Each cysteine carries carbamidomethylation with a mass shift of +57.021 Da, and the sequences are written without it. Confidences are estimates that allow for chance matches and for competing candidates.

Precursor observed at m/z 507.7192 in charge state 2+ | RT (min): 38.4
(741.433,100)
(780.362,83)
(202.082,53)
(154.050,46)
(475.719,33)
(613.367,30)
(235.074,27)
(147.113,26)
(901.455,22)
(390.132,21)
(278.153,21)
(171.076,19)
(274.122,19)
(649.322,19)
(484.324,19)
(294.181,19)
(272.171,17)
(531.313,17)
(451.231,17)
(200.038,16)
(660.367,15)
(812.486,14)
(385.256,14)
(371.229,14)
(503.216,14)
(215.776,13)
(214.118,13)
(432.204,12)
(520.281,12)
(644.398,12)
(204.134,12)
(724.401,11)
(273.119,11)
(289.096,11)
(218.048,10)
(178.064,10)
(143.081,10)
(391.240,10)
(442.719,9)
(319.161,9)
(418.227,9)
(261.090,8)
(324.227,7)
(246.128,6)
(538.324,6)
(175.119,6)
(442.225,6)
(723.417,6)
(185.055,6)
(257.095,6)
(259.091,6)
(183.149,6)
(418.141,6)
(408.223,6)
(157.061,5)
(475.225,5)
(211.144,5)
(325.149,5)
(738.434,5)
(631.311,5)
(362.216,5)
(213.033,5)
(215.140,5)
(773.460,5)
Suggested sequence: SM[+15.9949]MEEIMK (prob. 0.99)
PTMs: oxidation on M2
Formula: C40H71N9O15S3
Monoisotopic mass: 1013.4232 Da
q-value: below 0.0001
Source protein: Fibrinogen gamma-B chain (FGG, P12799)
Position in protein: 112-119
Protein's organism: Bos taurus
Stretches of unproven order: S1-M2
Peak identities: 147.11 (y1), 171.08 (b2-CH4SO), 235.07 (b2), 278.15 (y2), 390.13 (internal MEE), 391.24 (y3), 475.72 (p-CH4SO²⁺), 503.22 (internal MEEI), 520.28 (y4), 631.31 (y5-H2O), 649.32 (y5), 780.36 (y6)
Likely also present: SNAPILVDGK, charge 2, m/z 507.29; its peaks: 202.08 (b2), 204.13 (y2), 273.12 (b3), 319.16 (y3), 418.23 (y4), 531.31 (y5), 644.40 (y6), 812.49 (y8)

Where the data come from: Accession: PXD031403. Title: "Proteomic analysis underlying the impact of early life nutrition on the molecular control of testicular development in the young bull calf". The biological source of the sample is Bos taurus. Experimental condition: material: testes parenchyma. Proteins were proteolysed with trypsin. Fragmentation by HCD; spectra measured on Q Exactive.